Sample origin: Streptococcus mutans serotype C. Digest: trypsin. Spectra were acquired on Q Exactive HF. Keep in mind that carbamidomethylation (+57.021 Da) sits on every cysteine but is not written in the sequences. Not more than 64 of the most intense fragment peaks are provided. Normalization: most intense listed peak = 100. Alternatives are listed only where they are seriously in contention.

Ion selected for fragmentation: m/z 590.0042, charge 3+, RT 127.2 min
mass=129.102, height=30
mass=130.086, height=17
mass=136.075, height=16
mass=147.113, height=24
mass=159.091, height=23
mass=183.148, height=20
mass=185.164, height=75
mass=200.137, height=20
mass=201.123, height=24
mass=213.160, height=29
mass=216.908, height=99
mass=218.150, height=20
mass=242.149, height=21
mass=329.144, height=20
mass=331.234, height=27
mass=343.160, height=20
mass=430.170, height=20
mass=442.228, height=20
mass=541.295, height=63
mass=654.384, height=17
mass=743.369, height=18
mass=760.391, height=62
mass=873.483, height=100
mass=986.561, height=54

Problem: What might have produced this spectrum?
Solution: IVVDNLQILQDWLAK
How sure: 0.99

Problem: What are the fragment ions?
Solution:
| m/z | ion |
|---|---|
| 129.10 | y1-18 |
| 130.09 | y1-17 |
| 147.11 | y1 |
| 159.09 | imm W |
| 185.16 | a2 |
| 200.14 | y2-18 |
| 201.12 | y2-17 |
| 213.16 | b2 |
| 218.15 | y2 |
| 242.15 | int. LQ |
| 329.14 | int. VDN |
| 331.23 | y3 |
| 343.16 | int. DNL |
| 430.17 | int. QDW |
| 442.23 | int. VDNL |
| 541.30 | b5 |
| 654.38 | b6 |
| 743.37 | y6-17 |
| 760.39 | y6 |
| 873.48 | y7 |
| 986.56 | y8 |

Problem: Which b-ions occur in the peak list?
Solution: b2, b5 and b6.